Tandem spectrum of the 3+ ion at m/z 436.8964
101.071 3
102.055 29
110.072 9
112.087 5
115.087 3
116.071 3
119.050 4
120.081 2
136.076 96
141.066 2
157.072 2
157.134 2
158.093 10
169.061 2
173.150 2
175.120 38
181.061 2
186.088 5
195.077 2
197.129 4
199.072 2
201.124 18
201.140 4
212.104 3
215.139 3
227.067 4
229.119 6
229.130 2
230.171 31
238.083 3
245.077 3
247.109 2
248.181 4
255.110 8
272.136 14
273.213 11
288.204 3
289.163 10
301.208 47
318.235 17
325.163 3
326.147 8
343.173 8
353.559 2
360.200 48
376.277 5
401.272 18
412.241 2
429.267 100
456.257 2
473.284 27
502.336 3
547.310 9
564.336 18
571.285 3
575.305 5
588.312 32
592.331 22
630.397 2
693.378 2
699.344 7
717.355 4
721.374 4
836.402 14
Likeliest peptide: (tmt)-AQYEDIANR [0.99]
Modifications: a TMT 6/10/11-plex tag on the N-terminus
Elemental formula: C53[13C]4H90N15[15N]O19
Calculated mass: 1307.6673 Da
Explained intensity: 84%
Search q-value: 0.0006
Precursor neutral mass: 1307.667 Da
Residues the ladder does not order: none
Ion assignments: 101.071 imm. Q, 102.055 imm. E, 112.087 imm. R-NH3, 136.076 imm. Y, 158.093 y1-NH3, 175.120 y1, 186.088 int(AN), 201.124 int(DI-CO), 227.067 int(ED-H2O), 229.119 int(DI), 230.171 intact tag, 245.077 int(ED), 272.136 y2-NH3, 273.213 a1, 289.163 y2, 301.208 b1, 343.173 y3-NH3, 360.200 y3, 401.272 a2, 412.241 b2-NH3, 429.267 b2, 456.257 y4-NH3, 473.284 y4, 564.336 a3, 571.285 y5-NH3, 575.305 b3-NH3, 588.312 y5, 592.331 b3, 693.378 a4, 699.344 y6-H2O, 717.355 y6, 721.374 b4, 836.402 b5

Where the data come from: The sample was obtained from Homo sapiens. Experimental condition: strain: iPSC line with NKX2-1 GFP and SFTPC tdTomato reporters; material: iPSC-derived alveolar epithelial type 2 cells; genotype: doxycycline-inducible KRAS G12D in AAVS1; extract: whole proteome; tmt mix: doxycycline vs vehicle. The digesting enzyme was trypsin. Tandem mass spectra were obtained on Q Exactive HF-X. Fragment m/z values are singly charged equivalents where a charge could be assigned, and as recorded otherwise.